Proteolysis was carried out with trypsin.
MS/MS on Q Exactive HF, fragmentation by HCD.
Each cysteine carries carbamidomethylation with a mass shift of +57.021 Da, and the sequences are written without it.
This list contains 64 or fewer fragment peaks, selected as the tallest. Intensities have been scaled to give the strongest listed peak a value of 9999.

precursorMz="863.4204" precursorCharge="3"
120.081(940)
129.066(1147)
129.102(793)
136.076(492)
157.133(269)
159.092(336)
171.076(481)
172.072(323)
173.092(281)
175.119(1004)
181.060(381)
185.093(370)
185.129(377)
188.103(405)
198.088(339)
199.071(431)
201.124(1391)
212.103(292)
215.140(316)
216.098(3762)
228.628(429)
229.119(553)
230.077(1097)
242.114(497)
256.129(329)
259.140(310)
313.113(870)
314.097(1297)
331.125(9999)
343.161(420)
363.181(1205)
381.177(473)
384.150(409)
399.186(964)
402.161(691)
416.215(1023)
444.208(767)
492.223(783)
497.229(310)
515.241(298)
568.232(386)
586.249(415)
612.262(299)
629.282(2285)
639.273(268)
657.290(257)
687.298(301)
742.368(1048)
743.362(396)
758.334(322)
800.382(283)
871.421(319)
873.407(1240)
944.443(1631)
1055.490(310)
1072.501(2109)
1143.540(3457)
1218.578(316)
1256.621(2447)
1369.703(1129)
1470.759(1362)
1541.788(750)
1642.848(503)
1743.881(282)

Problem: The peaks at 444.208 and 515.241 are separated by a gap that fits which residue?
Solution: Observed difference: 71.033. Matching residue: alanine (A). Residue mass: 71.037.

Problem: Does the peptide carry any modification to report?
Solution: Negative.

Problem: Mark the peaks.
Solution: 175.119 = y1 +R; 363.181 = y3 +GM; 492.223 = y4 +E; 629.282 = y5 +H; 742.368 = y6 +I; 873.407 = y7 +M; 944.443 = y8 +A; 1072.501 = y9 +Q; 1143.540 = y10 +A; 1256.621 = y11 +L; 1369.703 = y12 +L; 1470.759 = y13 +T; 1541.788 = y14 +A; 1642.848 = y15 +T; 1743.881 = y16 +T; 216.098 = b2 +TN; 331.125 = b3 +D; 444.208 = b4 +I; 515.241 = b5 +A; 687.298 = b7 +GD; 612.262 = y5-NH3; 198.088 = b2-H2O; 199.071 = b2-NH3; 313.113 = b3-H2O; 314.097 = b3-NH3; 497.229 = b5-H2O; 188.103 = a2; 416.215 = a4; 129.066 = int. AG; 157.133 = int. IA-CO; 173.092 = int. TA; 185.129 = int. IA; 201.124 = int. DI-CO; 215.140 = int. TL; 229.119 = int. DI; 230.077 = int. ND; 343.161 = int. NDI

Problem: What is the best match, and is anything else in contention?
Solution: TNDIAGDGTTTATLLAQAMIHEGMR, 99%

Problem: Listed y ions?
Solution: y1, y3, y4, y5, y6, y7, y8, y9, y10, y11, y12, y13, y14, y15 and y16.

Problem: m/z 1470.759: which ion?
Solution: The annotation at m/z 1470.759 is y13, which stands for the last 13 residues (TLLAQAMIHEGMR), charge 1+.